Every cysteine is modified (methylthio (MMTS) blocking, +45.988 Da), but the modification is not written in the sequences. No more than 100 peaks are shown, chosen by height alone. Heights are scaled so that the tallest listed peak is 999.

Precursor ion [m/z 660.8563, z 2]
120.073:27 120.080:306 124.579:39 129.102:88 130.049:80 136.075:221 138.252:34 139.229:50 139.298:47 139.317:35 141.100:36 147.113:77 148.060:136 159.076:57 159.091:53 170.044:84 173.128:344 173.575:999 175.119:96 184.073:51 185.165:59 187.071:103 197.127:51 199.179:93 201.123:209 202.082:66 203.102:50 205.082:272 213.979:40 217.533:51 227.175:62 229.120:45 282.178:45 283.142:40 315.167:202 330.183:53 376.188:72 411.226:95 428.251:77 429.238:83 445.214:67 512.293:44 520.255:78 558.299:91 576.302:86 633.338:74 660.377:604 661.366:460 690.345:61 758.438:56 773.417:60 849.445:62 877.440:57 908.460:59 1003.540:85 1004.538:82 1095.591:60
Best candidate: SILDFISNLLGE - confident, 99%
Formula: C60H97N13O20
Calculated mass: 1319.6973 Da
Intensity explained: 33%
Cleavages seen: 6 of 11
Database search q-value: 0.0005
Observed mass: 1319.698 Da
Residues whose order the peaks leave open: S1-I2, L3-D4, I6-L9
Assigned peaks:
Imm-F 120.080
y1-H2O 130.049
y1 148.060
a2 173.128
y2-H2O 187.071
b2 201.123
y2 205.082
ISN internal 315.167
LDF internal 376.188
b4-H2O 411.226
ISNL internal 428.251
b4 429.238
b5 576.302
b9 1003.540
b9+i 1004.538

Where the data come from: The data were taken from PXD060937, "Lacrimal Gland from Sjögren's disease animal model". Origin (species): Mus musculus. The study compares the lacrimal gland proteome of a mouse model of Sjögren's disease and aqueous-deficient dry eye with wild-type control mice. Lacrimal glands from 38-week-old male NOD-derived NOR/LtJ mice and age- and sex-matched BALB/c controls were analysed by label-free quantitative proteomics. Proteins were subjected to digestion with trypsin. Mass spectrometer Orbitrap Fusion ETD, fragmentation HCD.